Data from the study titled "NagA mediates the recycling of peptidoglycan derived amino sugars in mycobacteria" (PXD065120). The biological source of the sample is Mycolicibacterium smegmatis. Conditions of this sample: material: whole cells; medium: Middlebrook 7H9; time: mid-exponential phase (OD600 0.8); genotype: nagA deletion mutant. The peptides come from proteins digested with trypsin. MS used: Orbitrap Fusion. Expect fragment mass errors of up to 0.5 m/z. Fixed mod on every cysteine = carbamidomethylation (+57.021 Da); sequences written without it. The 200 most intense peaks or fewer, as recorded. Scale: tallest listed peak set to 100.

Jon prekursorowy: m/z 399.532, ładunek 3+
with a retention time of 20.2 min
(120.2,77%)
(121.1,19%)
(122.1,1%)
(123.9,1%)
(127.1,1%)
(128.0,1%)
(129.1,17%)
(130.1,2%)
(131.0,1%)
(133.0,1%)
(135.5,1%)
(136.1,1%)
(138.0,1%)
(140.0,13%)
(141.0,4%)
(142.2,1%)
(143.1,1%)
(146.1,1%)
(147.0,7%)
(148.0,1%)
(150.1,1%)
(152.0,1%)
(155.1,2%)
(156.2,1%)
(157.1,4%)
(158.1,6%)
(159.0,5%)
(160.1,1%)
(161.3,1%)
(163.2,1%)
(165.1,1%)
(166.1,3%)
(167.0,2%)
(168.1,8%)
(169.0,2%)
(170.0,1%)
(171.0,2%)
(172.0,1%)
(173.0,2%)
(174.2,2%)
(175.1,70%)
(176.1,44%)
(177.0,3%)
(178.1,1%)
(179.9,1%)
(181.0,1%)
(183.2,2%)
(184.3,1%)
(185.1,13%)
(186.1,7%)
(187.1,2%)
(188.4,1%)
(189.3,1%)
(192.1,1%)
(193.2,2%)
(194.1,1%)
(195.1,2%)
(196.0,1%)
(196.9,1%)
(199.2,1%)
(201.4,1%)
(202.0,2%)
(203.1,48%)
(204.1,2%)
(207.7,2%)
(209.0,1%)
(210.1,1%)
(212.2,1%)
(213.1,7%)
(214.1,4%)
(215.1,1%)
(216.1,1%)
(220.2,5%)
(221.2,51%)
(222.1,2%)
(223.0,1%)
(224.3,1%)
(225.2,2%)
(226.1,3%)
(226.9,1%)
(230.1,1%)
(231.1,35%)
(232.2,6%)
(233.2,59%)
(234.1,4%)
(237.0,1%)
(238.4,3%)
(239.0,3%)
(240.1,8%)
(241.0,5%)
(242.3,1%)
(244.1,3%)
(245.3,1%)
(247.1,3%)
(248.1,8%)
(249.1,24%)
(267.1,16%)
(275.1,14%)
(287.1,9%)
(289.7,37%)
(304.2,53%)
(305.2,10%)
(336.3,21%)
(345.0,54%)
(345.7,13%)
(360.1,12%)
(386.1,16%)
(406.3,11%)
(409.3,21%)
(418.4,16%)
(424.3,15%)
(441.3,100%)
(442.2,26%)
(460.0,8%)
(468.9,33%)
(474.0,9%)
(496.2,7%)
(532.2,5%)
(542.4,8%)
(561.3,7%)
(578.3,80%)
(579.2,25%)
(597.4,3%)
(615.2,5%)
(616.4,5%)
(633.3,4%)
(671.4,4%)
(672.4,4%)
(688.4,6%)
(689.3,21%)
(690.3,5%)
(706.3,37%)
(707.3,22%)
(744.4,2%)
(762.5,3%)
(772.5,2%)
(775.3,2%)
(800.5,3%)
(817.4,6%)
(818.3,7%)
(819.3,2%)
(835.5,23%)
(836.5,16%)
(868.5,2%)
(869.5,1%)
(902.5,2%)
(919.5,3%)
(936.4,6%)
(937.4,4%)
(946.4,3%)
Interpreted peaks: y1 175.1 | y2 304.2 | y3 441.3 | y3(2+) 221.2 | y4 578.3 | y4(2+) 289.7 | y5 706.3 | y6 835.5 | y6(2+) 418.4 | y7 936.4 | y7(2+) 468.9 | y8(2+) 542.4 | y1-NH3 158.1 | y2-NH3 287.1 | y3-NH3 424.3 | y5-NH3 689.3 | y6-H2O(2+) 409.3 | y7-H2O(2+) 460.0 | a2 233.2 | immonium F 120.2 | y3 13C 442.2 | y4 13C 579.2 | y5-NH3 13C 690.3 | y6 13C 836.5 | y7 13C 937.4
Interpretation: LFTEQHHER
Confidence: near certain, 99%
Other contenders: none found
Formula: C52H77N17O16 | Monoisotopic mass: 1195.5734 Da | Share of listed intensity explained: 55% | Bond coverage: 8 of 8 | Stretches of unproven order: none